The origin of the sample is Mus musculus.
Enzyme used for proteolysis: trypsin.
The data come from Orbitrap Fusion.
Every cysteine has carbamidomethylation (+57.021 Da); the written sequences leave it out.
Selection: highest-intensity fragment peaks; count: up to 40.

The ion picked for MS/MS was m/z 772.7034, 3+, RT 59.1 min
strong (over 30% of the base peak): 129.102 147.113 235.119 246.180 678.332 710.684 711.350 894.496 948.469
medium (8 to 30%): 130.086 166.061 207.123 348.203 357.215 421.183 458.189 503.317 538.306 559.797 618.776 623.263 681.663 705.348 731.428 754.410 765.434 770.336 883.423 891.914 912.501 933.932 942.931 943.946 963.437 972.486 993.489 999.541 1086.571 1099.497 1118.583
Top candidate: ADPHLCDFLESHYLDKEVK (good)
Modifications: only the fixed ones; Chemical formula: C103H154N26O33S; Theoretical neutral mass: 2315.0892 Da; Error: -0.4 ppm; Share of listed intensity explained: 51%; Bonds covered: 10 of 18; Measured neutral mass: 2315.088 Da; Order taken from the database: A1-D2, C6-E10, S11-H12, L14-D15, K16-E17
Peak labels: 147.113 y1, 246.180 y2, 503.317 y4, 731.428 y6, 894.496 y7, 1118.583 y9, 559.797 y9^2, 891.914 y14^2, 948.469 y15^2, 678.332 y16^3, 710.684 y17^3, 421.183 b4, 129.102 y1-18, 130.086 y1-17, 357.215 y3-18, 883.423 y14-17^2, 348.203 internal PHL, 623.263 internal PHLCD